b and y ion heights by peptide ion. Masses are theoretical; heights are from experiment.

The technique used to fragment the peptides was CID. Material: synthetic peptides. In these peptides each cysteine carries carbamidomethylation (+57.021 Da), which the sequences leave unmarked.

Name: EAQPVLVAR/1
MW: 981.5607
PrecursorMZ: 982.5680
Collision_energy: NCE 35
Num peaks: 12
329.15 2 b3
345.22 2 y3
426.20 1 b4
458.31 4 y4
525.27 6 b5
557.38 1 y5
638.35 14 b6
654.43 15 y6
737.42 12 b7
782.49 5 y7
808.46 5 b8
853.53 100 y8

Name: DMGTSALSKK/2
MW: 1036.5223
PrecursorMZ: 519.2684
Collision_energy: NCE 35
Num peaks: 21
247.07 10 b2
275.21 2 y2
304.10 4 b3
317.20 1 y6 2+
362.24 7 y3
367.72 2 y7 2+
396.23 30 y8 2+
405.14 4 b4
446.22 1 b9 2+
461.75 100 y9 2+
475.32 6 y4
492.18 2 b5
546.36 7 y5
563.21 2 b6
633.39 23 y6
676.30 4 b7
734.44 11 y7
763.33 2 b8
791.46 64 y8
891.42 3 b9
922.50 1 y9

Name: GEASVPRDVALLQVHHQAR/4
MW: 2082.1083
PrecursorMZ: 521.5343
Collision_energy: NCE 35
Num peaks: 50
171.10 1 y4 3+
175.12 1 y1
187.07 6 b2
216.78 1 y5 3+
246.16 1 y2
249.81 1 y6 3+
256.14 1 y4 2+
258.11 2 b3
292.49 1 y7 3+
324.67 1 y5 2+
330.19 1 y8 3+
345.14 1 b4
349.19 1 b7 2+
367.88 1 y9 3+
374.20 1 y6 2+
374.21 1 y3
391.56 1 y10 3+
406.70 1 b8 2+
424.58 1 y11 3+
438.23 1 y7 2+
444.21 2 b5
456.23 1 b9 2+
462.92 1 y12 3+
491.75 1 b10 2+
494.78 3 y8 2+
511.27 1 y4
547.31 36 y14 3+
551.32 3 y9 2+
570.64 1 b16 3+
586.84 5 y10 2+
604.84 1 b12 2+
609.34 37 y16 3+
613.33 1 b17 3+
633.02 100 y17 3+
636.37 1 y11 2+
648.33 1 y5
676.04 1 y18 3+
693.88 1 y12 2+
718.40 1 b14 2+
747.40 1 y6
786.93 1 b15 2+
812.39 1 b8
820.46 1 y14 2+
869.99 1 y15 2+
875.46 1 y7
911.46 1 b9
913.51 1 y16 2+
919.49 1 b17 2+
982.50 1 b10
1095.58 1 b11

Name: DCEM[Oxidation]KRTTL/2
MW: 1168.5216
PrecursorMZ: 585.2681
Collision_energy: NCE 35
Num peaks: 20
233.15 2 y2
276.06 5 b2
334.20 1 y3
383.22 3 y6 2+
405.11 10 b3
418.67 3 b6 2+
447.74 2 y7 2+
469.20 4 b7 2+
490.30 19 y4
519.72 30 b8 2+
527.75 100 y8 2+
552.14 8 b4
618.39 9 y5
680.24 1 b5
765.43 11 y6
836.34 3 b6
894.47 9 y7
937.39 2 b7
1038.43 1 b8
1054.50 1 y8

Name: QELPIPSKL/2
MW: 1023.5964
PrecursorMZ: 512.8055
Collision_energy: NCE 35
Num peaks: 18
258.11 6 b2
260.20 3 y2
279.19 1 y5 2+
327.71 10 y6 2+
347.23 3 y3
371.19 12 b3
384.25 3 y7 2+
444.28 100 y4
447.26 9 b8 2+
468.25 2 b4
557.37 2 y5
581.33 18 b5
654.42 29 y6
678.38 1 b6
765.41 2 b7
767.50 8 y7
893.51 2 b8
896.55 1 y8

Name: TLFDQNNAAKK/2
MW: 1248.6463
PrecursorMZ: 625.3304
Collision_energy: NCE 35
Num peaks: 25
215.14 7 b2
266.17 1 y5 2+
275.21 2 y2
323.19 1 y6 2+
346.24 3 y3
362.21 2 b3
387.22 7 y7 2+
417.28 3 y4
444.73 5 y8 2+
477.23 7 b4
518.26 100 y9 2+
531.32 4 y5
552.28 1 b10 2+
574.81 7 y10 2+
605.29 1 b5
645.37 8 y6
719.34 1 b6
773.43 21 y7
833.38 1 b7
888.45 24 y8
904.42 2 b8
975.45 2 b9
1035.52 33 y9
1103.55 3 b10
1148.61 1 y10

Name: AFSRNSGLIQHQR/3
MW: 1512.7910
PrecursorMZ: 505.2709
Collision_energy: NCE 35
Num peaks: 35
152.09 1 y2 2+
175.12 7 y1
219.11 3 b2
220.62 9 y3 2+
284.65 4 y4 2+
303.18 22 y2
306.14 1 b3
341.19 21 y5 2+
360.67 4 b7 2+
397.74 5 y6 2+
417.22 9 b8 2+
426.25 4 y7 2+
440.24 72 y3
462.25 7 b4
469.76 5 y8 2+
473.76 10 b9 2+
526.78 1 y9 2+
537.79 3 b10 2+
568.30 100 y4
576.29 3 b5
604.83 2 y10 2+
606.32 19 b11 2+
648.35 52 y11 2+
663.32 3 b6
670.35 13 b12 2+
681.38 33 y5
720.34 23 b7
794.46 3 y6
833.43 75 b8
851.48 1 y7
938.52 1 y8
946.51 17 b9
1052.56 1 y9
1074.57 8 b10
1211.63 1 b11

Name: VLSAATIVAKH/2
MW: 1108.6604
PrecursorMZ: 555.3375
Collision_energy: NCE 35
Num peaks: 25
156.08 3 y1
213.16 17 b2
284.17 9 y2
284.18 9 y5 2+
300.19 6 b3
334.71 1 y6 2+
355.21 10 y3
370.23 4 y7 2+
371.23 3 b4
405.75 6 y8 2+
442.27 14 b5
449.26 100 y9 2+
454.28 21 y4
505.80 35 y10 2+
543.31 6 b6
567.36 14 y5
656.40 7 b7
668.41 40 y6
739.45 31 y7
755.47 9 b8
810.48 17 y8
826.50 8 b9
897.52 90 y9
954.60 17 b10
1010.60 2 y10

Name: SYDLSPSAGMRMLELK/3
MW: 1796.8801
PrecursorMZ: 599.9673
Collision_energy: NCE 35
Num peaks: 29
251.10 6 b2
260.20 1 y2
317.19 1 y5 2+
366.13 8 b3
389.24 1 y3
395.24 1 y6 2+
460.76 1 y7 2+
479.21 3 b4
489.27 1 y8 2+
502.32 1 y4
524.79 1 y9 2+
566.25 3 b5
568.30 1 y10 2+
583.27 1 b11 2+
616.83 11 y11 2+
633.36 1 y5
660.34 17 y12 2+
663.30 1 b6
716.89 19 y13 2+
750.33 1 b7
769.85 1 b14 2+
774.40 100 y14 2+
789.47 1 y6
855.93 1 y15 2+
878.39 1 b9
920.51 1 y7
977.53 1 y8
1048.56 1 y9
1232.65 1 y11

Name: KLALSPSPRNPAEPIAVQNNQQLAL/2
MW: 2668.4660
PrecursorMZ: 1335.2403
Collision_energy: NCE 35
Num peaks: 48
426.31 2 b4
444.28 1 y4
513.34 4 b5
572.34 1 y5
610.39 1 b6
681.38 1 b13 2+
686.38 1 y6
697.42 6 b7
786.45 1 b15 2+
794.48 1 b8
800.43 2 y7
871.50 2 b17 2+
928.48 7 y8
935.53 1 b18 2+
938.51 1 y17 2+
950.58 10 b9
987.03 3 y18 2+
992.55 5 b19 2+
1027.55 3 y9
1030.55 2 y19 2+
1049.57 12 b20 2+
1064.62 36 b10
1079.07 9 y20 2+
1098.59 5 y10
1113.60 20 b21 2+
1122.59 14 y21 2+
1161.67 9 b11
1177.63 39 b22 2+
1179.13 12 y22 2+
1211.67 7 y11
1214.65 4 y23 2+
1232.71 22 b12
1234.17 39 b23 2+
1269.69 77 b24 2+
1308.73 33 y12
1361.75 100 b13
1437.77 3 y13
1458.81 2 b14
1508.81 1 y14
1571.89 26 b15
1605.86 11 y15
1642.93 18 b16
1719.90 2 y16
1742.00 33 b17
1870.05 11 b18
1876.00 1 y17
1973.06 11 y18
1984.10 5 b19

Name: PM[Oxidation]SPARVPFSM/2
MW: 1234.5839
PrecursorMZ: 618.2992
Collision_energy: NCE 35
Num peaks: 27
237.09 10 y2
245.10 42 b2
328.66 2 b6 2+
332.13 24 b3
378.20 6 b7 2+
384.16 2 y3
404.21 1 y7 2+
426.72 12 b8 2+
429.18 2 b4
452.74 8 y8 2+
481.21 54 y4
496.26 2 y9 2+
500.22 36 b5
500.26 36 b9 2+
543.77 72 b10 2+
569.77 5 y10 2+
580.28 18 y5
656.32 20 b6
736.38 9 y6
755.39 100 b7
807.42 5 y7
852.44 3 b8
904.47 60 y8
991.50 92 y9
999.51 26 b9
1086.54 8 b10
1138.54 7 y10

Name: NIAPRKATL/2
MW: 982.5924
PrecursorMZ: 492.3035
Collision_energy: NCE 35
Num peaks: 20
228.13 38 b2
233.15 5 y2
294.70 1 y5 2+
299.17 23 b3
304.19 1 y3
343.22 6 y6 2+
376.23 5 b7 2+
378.74 92 y7 2+
396.22 1 b4
426.76 32 b8 2+
432.28 3 y4
435.28 42 y8 2+
552.33 1 b5
588.38 2 y5
680.42 5 b6
685.44 77 y6
751.46 8 b7
756.47 100 y7
852.51 7 b8
869.56 2 y8